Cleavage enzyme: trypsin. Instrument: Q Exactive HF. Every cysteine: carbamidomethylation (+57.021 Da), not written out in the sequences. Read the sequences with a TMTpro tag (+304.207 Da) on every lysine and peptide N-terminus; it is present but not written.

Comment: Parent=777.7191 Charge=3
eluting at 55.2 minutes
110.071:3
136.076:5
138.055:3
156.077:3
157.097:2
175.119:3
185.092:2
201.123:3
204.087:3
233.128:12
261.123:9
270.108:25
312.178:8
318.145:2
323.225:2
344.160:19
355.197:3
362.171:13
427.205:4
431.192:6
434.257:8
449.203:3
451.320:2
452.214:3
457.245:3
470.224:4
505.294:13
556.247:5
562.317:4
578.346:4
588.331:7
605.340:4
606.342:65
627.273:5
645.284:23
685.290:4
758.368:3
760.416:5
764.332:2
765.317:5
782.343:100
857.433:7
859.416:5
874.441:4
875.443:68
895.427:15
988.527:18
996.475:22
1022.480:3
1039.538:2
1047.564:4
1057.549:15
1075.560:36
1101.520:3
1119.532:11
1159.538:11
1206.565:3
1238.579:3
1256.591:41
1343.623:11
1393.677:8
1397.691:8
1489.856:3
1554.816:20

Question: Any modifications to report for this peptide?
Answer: No.

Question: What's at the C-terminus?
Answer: H (histidine).

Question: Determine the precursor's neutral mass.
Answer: It is 2330.135 Da, since (m/z − 1.00728) × 3 gives that value.

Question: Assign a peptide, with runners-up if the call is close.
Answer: EATPGDISPYTIPEEDRH (confidence 99%)

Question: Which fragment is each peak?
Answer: 110.071: H immonium | 136.076: Y immonium | 156.077: y1 | 157.097: internal SP-28 | 185.092: internal SP | 201.123: internal IS | 233.128: internal PY-28 | 261.123: internal PY | 270.108: internal PGD | 312.178: y2 | 344.160: internal PYT-18 | 362.171: internal PYT | 427.205: y3 | 434.257: b1 | 449.203: internal SPYT | 470.224: internal PGDIS | 505.294: b2 | 556.247: y4 | 578.346: a3 | 588.331: b3-18 | 606.342: b3 | 627.273: internal PEEDR | 685.290: y5 | 760.416: b5 | 764.332: y6-18 | 765.317: y6-17 | 782.343: y6 | 857.433: b6-18 | 875.443: b6 | 895.427: y7 | 988.527: b7 | 996.475: y8 | 1047.564: a8 | 1057.549: b8-18 | 1075.560: b8 | 1159.538: y9 | 1238.579: y10-18 | 1256.591: y10 | 1343.623: y11

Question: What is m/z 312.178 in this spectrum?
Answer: m/z 312.178 = y2; the last 2 residues (RH), charge 1+.

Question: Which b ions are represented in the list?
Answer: b1, b2, b3, b5, b6, b7 and b8.

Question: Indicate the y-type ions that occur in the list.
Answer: y1, y2, y3, y4, y5, y6, y7, y8, y9, y10 and y11.

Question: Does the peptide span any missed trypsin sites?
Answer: 1; cleavage was missed after R17.